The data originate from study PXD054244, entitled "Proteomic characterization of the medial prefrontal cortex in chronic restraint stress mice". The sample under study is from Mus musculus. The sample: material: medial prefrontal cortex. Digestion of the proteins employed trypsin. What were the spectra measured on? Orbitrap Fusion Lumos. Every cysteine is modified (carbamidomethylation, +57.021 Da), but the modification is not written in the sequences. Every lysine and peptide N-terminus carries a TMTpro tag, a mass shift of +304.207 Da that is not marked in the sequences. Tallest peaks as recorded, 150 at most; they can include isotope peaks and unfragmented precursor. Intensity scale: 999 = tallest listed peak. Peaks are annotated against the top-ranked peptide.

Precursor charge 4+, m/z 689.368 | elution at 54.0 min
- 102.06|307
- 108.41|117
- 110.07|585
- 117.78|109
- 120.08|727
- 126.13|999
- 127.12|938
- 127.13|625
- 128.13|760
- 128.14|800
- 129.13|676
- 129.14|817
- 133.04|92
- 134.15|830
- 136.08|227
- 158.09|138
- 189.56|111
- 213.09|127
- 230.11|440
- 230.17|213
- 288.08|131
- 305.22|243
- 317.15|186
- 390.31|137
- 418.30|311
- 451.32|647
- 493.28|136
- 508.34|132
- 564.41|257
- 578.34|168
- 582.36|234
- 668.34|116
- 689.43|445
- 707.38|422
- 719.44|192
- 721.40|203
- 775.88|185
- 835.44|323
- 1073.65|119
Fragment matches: 451.32 [y1 +K], 582.36 [y2 +M], 1073.65 [y6], 418.30 [b1 +I], 578.34 [b2 +C], 707.38 [b3 +E], 775.88 [b10(2+)], 390.31 [a1], 102.06 [immonium E], 110.07 [immonium H], 120.08 [immonium F], 133.04 [immonium C(cam)], 305.22 [tag ion], 126.13 [reporter], 127.12 [reporter], 127.13 [reporter], 128.13 [reporter], 128.14 [reporter], 129.13 [reporter], 129.14 [reporter], 134.15 [reporter]
What it could be:
  ICELSFETEHMLLQHMK	90%
Elemental formula: C109[13C]14H198N26[15N]4O34S3; Cleavages seen: 7 of 16; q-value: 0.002; Order not shown by the fragments: L4-H10, L12-H15